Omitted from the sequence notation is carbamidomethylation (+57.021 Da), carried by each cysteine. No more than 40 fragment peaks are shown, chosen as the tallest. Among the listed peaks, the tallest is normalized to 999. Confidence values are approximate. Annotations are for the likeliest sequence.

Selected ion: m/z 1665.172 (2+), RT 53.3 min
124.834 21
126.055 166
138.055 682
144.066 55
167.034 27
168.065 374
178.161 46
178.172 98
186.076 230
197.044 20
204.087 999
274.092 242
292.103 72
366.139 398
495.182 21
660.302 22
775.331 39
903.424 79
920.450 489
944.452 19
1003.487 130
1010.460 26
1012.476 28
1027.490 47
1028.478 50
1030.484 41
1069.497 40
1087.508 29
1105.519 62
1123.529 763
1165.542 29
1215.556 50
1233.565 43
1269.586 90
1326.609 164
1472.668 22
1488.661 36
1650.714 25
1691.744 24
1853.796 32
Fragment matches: -
Top hit: not identified
Measured neutral mass: 3328.329 Da

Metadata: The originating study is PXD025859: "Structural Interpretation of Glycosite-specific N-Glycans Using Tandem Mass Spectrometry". The sample: organism: Mus musculus; material: brain; treatment: untreated; extract: C18 desalting, MAX then HILIC glycopeptide enrichment. Digestion enzyme: trypsin. Acquisition details: instrument Orbitrap Fusion Lumos, fragmentation HCD.